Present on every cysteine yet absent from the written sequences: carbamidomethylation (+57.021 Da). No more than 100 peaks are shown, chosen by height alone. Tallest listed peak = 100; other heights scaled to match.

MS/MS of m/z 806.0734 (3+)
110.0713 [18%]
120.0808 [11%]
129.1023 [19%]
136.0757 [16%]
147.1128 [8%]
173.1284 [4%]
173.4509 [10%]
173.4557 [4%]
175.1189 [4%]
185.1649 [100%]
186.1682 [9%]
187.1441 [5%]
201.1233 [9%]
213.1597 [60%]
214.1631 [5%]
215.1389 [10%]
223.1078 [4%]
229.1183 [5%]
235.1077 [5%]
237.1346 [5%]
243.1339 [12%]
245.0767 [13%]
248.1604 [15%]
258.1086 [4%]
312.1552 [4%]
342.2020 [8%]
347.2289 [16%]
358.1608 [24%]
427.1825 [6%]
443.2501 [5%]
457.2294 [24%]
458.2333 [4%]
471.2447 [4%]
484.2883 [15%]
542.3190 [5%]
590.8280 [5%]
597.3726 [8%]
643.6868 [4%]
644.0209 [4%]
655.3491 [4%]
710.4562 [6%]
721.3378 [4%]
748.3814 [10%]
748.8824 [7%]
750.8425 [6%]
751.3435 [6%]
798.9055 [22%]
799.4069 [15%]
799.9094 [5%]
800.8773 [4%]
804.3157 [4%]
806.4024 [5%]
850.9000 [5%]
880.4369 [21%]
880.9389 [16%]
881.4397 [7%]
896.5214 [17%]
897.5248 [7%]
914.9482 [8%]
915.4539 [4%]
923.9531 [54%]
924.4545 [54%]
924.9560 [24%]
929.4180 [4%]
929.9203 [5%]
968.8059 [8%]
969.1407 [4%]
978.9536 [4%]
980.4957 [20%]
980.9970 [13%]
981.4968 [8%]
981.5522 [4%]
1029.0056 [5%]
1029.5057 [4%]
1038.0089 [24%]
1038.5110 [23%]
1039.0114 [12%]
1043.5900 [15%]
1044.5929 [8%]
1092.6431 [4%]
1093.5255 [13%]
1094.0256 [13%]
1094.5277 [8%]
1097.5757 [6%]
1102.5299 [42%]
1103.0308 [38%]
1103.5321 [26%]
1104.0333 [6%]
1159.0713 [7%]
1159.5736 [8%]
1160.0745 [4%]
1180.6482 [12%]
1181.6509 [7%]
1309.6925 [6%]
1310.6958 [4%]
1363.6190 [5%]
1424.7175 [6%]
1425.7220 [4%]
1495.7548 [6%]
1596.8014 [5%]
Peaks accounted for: y1 +K (147.1128) | y2 +T (248.1604) | y3 +V (347.2289) | y4 +H (484.2883) | y5 +L (597.3726) | y6 +I (710.4562) | y8 +GE (896.5214) | y9 +F (1043.5900) | y10 +H (1180.6482) | y10++ (590.8280) | y11 +E (1309.6925) | y11++ (655.3491) | y12 +D (1424.7175) | y13 +A (1495.7548) | y13++ (748.3814) | y14 +T (1596.8014) | y14++ (798.9055) | y15++ +Y (880.4369) | y16++ +S (923.9531) | y17++ +I (980.4957) | y18++ +D (1038.0089) | y19++ +E (1102.5299) | y20++ +L (1159.0713) | b2 +VL (213.1597) | b3 +E (342.2020) | b4 +D (457.2294) | y1-H2O (129.1023) | y16-H2O++ (914.9482) | y18-H2O++ (1029.0056) | y19-H2O++ (1093.5255) | a2 (185.1649) | int(IS-CO) (173.1284) | int(IS) (201.1233) | int(LE-CO) (215.1389) | int(DI) (229.1183) | int(HV) (237.1346) | int(LE) (243.1339) | int(ED) (245.0767) | int(LED) (358.1608) | int(LEDI) (471.2447) | imm(H) (110.0713) | imm(F) (120.0808) | imm(Y) (136.0757) | a2 13C (186.1682) | b2 13C (214.1631) | b4 13C (458.2333) | y13++ 13C (748.8824) | y14++ 13C (799.4069) | y14++ 13C2 (799.9094) | y15++ 13C (880.9389) | y15++ 13C2 (881.4397) | y8 13C (897.5248) | y16-H2O++ 13C (915.4539) | y16++ 13C (924.4545) | y16++ 13C2 (924.9560) | y17++ 13C (980.9970) | y17++ 13C2 (981.4968) | y18-H2O++ 13C (1029.5057) | y18++ 13C (1038.5110) | y18++ 13C2 (1039.0114) | y9 13C (1044.5929) | y19-H2O++ 13C (1094.0256) | y19-H2O++ 13C2 (1094.5277) | y19++ 13C (1103.0308) | y19++ 13C2 (1103.5321) | y19++ 13C3 (1104.0333) | y20++ 13C (1159.5736) | y20++ 13C2 (1160.0745) | y10 13C (1181.6509) | y11 13C (1310.6958) | y12 13C (1425.7220)
Best candidate: VLEDISYTADEHFGEILHVTK (prob. 0.99)
Mods: none; Calculated mass: 2415.1958 Da; Mass error: +1.1 ppm; Cleavages seen: 19 of 20; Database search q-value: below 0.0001; Protein: ATP-dependent hsl protease ATP-binding subunit HslU (hslU, A0AA86ANB9); Measured neutral mass: 2415.198 Da; Residues the ladder does not order: G14-E15

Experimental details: The study's record names Sulfurospirillum multivorans and Sulfurospirillum cavolei NBRC 109482. Recorded for this sample: material: cells; extract: crude extract, short SDS gel cleanup. The protein sample was treated with trypsin for digestion. Acquired on Orbitrap Fusion with HCD.